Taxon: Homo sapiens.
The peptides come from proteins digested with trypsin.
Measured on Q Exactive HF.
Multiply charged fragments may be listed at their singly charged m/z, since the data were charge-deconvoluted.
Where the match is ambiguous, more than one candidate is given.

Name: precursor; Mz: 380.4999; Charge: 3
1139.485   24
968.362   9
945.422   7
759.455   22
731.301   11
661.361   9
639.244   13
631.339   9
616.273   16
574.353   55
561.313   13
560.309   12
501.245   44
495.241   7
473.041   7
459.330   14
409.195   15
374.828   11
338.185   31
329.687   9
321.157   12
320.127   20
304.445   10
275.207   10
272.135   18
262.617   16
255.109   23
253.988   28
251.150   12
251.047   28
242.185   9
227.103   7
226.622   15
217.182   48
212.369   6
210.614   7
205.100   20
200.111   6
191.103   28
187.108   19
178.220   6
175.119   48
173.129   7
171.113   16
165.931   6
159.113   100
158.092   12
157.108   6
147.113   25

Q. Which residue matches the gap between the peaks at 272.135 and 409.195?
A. The spacing of 137.060 matches histidine (H), whose residue mass is 137.059.

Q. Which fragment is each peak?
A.
y(1)-H2O	157.108
y(1)-NH3	158.092
y(1)	175.119
b(3) 2+	205.100
b(2)-NH3	255.109
b(4) 2+	262.617
b(2)	272.135
b(5) 2+	320.127
y(2)-NH3	321.157
y(2)	338.185
parent-NH3 3+	374.828
b(3)	409.195
y(3)	501.245
y(4)	616.273
b(5)	639.244
y(5)	731.301
parent	1139.485

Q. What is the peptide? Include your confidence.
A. DRHDDYYR (very high)

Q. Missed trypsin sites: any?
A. n = 1; after R2.